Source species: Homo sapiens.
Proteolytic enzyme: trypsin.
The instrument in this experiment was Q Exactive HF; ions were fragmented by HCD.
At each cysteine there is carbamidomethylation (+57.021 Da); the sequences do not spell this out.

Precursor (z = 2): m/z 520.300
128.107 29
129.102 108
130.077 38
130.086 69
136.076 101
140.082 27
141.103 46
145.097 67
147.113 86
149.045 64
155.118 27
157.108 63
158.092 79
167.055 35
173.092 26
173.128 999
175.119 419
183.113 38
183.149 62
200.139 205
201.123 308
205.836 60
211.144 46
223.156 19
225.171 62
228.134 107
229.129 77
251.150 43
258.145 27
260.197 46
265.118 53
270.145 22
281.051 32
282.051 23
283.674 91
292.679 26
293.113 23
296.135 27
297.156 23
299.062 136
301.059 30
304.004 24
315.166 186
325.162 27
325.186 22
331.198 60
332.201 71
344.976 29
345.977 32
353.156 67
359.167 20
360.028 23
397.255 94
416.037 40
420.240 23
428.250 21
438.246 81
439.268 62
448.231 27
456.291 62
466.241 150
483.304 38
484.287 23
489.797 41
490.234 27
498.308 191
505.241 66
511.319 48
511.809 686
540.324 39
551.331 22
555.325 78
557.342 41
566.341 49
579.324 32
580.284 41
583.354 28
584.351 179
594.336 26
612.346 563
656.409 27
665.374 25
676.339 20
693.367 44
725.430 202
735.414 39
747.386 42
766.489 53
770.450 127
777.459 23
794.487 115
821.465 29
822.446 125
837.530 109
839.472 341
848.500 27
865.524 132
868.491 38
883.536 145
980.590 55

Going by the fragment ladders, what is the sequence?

The precursor appears at m/z 520.300 with charge 2+; its neutral mass is 1038.585 Da.

y ladder from the C-terminus, baseline water + proton = 19.018:
y1 147.113: +128.095 = K
y2 260.197: +113.084 = L/I
y3 397.255: +137.058 = H
y4 498.308: +101.053 = T
y5 555.325: +57.017 = G
y6 612.346: +57.021 = G
y7 725.430: +113.084 = L/I
y8 839.472: +114.042 = N
MH+ minus the last y ion: 200.12 = a gap that may be L/I + S, or T + V (this step gives no order)

Stepping through the b ions from the N-terminus, beginning from a proton (1.007):
b2 201.123: +200.116 = a gap that may be L/I + S, or T + V (this step gives no order)
b3 315.166: +114.043 = N
b4 428.250: +113.084 = L/I

The steps fix [gap 200.116]NLGGTHLK, where a mass stands for residues that they leave open. Each L may be isoleucine.

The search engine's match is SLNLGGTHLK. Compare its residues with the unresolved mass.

Gap 200.116 -> SL (200.116)
Whole peptide: calculated 1038.582 Da, measured 1038.585.

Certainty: 0.99
Fragment ions:
129.102,y1-H2O
130.086,y1-NH3
147.113,y1
173.128,a2
183.113,b2-H2O
201.123,b2
228.134,internal LGG
260.197,y2
296.135,internal GTH
297.156,b3-H2O
315.166,b3
353.156,internal GGTH
397.255,y3
420.240,y8++
428.250,b4
498.308,y4
555.325,y5
594.336,y6-H2O
612.346,y6
725.430,y7
821.465,y8-H2O
822.446,y8-NH3
839.472,y8
Probable second peptide in the scan: RLNVTPLAR [z=2] - y1 175.119, y4 456.291, b4 483.304, y5 557.342, b5 584.351, y6 656.409, y7 770.450, b7 794.487, b8 865.524, y8 883.536